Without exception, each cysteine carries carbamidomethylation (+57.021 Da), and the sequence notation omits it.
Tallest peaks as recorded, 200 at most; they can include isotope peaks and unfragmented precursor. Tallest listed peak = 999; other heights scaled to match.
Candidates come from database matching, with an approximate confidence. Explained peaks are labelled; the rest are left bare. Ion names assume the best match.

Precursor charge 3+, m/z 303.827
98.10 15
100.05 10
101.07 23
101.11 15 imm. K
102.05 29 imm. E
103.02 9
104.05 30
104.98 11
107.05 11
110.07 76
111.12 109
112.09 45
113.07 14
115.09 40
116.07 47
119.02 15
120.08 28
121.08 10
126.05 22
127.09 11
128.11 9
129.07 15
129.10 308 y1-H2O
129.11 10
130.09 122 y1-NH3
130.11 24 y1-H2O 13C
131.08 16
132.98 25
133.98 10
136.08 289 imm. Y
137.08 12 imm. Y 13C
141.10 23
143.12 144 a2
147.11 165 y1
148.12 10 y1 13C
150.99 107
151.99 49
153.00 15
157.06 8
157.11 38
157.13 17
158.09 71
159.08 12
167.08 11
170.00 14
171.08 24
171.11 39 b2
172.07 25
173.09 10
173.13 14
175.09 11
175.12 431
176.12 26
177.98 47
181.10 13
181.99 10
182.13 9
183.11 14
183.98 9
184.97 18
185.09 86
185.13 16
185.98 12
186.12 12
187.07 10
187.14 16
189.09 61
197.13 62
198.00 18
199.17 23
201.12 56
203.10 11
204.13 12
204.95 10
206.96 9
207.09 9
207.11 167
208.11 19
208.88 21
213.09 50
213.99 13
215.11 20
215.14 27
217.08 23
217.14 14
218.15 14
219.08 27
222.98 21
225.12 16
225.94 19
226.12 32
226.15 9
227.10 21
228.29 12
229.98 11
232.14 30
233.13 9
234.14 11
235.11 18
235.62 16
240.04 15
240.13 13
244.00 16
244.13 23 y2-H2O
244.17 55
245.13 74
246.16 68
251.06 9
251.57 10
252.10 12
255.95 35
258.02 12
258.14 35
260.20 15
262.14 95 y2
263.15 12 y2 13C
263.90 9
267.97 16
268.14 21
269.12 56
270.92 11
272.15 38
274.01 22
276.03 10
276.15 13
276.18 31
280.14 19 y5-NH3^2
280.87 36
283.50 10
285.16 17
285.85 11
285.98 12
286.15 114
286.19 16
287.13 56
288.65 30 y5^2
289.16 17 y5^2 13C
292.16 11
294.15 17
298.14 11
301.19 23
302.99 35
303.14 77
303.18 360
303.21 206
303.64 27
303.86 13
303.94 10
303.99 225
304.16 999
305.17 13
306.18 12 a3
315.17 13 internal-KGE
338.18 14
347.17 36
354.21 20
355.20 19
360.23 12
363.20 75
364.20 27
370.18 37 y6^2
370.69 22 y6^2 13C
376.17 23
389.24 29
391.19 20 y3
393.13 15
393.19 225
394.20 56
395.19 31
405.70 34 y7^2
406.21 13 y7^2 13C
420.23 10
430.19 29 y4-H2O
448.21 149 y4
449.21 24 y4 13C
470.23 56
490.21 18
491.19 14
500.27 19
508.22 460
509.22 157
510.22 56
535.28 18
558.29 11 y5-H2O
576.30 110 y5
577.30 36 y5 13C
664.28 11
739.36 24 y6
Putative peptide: VAYKGEDK - firm, 99%
Bonds covered: 7 of 7 | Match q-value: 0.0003 | Precursor neutral mass: 908.459 Da

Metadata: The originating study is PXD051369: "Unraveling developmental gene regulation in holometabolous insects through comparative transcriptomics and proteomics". Organism: Bombyx mori. Sample details: material: whole animal; time: pupa, day 3 post-pupation; stage: pupa. The sample was digested using trypsin. Acquisition: HCD on Orbitrap Exploris 480.